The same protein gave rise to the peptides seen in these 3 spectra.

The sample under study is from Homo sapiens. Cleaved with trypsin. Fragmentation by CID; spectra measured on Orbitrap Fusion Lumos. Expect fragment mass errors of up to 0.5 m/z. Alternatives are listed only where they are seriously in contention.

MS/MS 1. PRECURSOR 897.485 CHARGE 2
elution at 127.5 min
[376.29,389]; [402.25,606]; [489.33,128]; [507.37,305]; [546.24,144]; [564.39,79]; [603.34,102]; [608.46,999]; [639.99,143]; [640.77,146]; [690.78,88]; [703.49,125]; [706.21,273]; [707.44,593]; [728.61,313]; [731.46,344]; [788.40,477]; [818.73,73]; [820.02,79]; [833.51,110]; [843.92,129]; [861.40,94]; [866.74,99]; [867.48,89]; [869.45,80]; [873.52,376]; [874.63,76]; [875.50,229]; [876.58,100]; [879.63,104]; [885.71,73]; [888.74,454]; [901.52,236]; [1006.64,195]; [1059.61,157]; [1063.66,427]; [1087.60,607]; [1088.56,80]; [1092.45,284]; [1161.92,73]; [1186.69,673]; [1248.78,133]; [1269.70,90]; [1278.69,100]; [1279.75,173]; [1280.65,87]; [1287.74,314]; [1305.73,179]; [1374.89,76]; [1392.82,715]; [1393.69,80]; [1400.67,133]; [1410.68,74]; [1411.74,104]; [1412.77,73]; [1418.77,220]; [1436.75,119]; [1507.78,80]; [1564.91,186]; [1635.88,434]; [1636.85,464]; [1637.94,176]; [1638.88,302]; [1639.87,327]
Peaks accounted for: 376.29 y1, 507.37 y2, 608.46 y3, 707.44 y4, 1006.64 y6, 1063.66 y7, 1248.78 y9, 1305.73 y10, 1392.82 y11, 1507.78 y12, 402.25 b2, 489.33 b3, 546.24 b4, 603.34 b5, 731.46 b6, 788.40 b7, 901.52 b8, 1087.60 b9, 1186.69 b10, 1287.74 b11, 1418.77 b12, 875.50 y5-H2O, 1374.89 y11-H2O, 1269.70 b11-H2O, 1400.67 b12-H2O, 1059.61 a9, 888.74 parent-H2O(2+), 1088.56 b9+i, 1393.69 y11+i
Peptide candidates: {"(+229.16)-GDSGGQGLWVTMK(+229.16)": "confident, 99%"}

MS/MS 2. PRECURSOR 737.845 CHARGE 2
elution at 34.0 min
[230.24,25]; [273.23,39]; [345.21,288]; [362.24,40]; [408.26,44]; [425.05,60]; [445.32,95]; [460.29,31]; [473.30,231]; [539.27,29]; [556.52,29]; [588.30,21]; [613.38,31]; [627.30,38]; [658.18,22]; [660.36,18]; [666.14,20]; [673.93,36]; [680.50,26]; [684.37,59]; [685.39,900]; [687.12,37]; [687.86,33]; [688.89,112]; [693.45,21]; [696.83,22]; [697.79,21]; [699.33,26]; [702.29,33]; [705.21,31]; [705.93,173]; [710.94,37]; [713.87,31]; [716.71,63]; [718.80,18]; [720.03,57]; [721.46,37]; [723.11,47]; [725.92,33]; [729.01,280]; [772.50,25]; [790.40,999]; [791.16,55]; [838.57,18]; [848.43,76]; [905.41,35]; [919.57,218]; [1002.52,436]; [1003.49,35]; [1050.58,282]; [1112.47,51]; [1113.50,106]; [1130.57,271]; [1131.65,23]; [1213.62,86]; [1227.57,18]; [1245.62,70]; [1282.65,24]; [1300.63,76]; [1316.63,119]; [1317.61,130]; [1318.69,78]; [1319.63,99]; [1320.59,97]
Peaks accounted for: 627.30 y5, 790.40 y6, 905.41 y7, 1002.52 y8, 1130.57 y9, 345.21 b1, 473.30 b2, 685.39 b4, 848.43 b5, 919.57 b6, 1050.58 b7, 1213.62 b8, 1300.63 b9, 408.26 y3-NH3, 539.27 y4-NH3, 1112.47 y9-H2O, 1113.50 y9-NH3, 1282.65 b9-H2O, 445.32 a2, 729.01 parent-H2O(2+), 1003.49 y8+i, 1131.65 y9+i
Peptide candidates: {"(+229.16)-DQPDYAMYSR": "confident, 99%"}

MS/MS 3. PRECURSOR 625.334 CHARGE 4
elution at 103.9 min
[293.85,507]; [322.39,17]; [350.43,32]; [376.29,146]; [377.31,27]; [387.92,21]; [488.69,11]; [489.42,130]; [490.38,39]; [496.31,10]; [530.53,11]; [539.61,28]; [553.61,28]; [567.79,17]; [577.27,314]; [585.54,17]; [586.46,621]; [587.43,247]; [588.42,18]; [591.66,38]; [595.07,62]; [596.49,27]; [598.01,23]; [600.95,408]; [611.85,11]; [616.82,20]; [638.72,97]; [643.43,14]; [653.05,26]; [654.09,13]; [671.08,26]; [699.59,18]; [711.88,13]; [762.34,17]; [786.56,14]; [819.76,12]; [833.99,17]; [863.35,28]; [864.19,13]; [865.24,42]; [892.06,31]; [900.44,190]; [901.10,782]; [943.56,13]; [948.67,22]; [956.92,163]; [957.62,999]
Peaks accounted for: 376.29 y1, 489.42 y2, 586.46 y3, 293.85 y3(2+), 350.43 y4(2+), 598.01 y9(2+), 863.35 y14(2+), 387.92 b4(2+), 596.49 b8(2+), 653.05 b9(2+), 865.24 b13(2+), 577.27 b13(3+), 900.44 b14(2+), 600.95 b14(3+), 956.92 b15(2+), 638.72 b15(3+), 377.31 y1+i, 490.38 y2+i, 587.43 y3+i
Peptide candidates: {"(+229.16)-HEFMSDTNLSEHAAIPLK(+229.16)": "confident, 99%"}

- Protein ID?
  Dedicator of cytokinesis protein 2 (DOCK2, Q92608).